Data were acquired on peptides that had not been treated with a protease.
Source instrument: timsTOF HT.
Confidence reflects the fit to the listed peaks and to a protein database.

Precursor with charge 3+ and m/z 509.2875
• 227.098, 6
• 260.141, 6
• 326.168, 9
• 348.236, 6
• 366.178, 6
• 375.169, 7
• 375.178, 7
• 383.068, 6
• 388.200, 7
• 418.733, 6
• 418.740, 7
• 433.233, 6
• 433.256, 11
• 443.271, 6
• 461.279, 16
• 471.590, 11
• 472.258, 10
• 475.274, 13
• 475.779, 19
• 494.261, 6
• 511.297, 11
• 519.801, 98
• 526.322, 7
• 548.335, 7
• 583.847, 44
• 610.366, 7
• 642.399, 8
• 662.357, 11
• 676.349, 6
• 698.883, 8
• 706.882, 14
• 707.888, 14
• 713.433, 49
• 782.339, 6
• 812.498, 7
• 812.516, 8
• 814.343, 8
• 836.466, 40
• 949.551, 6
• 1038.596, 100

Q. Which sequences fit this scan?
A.
1. IDMKPEVPREKLA, probability 99%

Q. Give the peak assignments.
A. internal MK at 260.141, internal PEV at 326.168, internal DMK at 375.169, y12+++ at 471.590, internal PREK at 511.297, y9++ at 519.801, y10++ at 583.847, b11++ at 662.357, y12++ at 706.882, y6 at 713.433, y7 at 812.498, y9 at 1038.596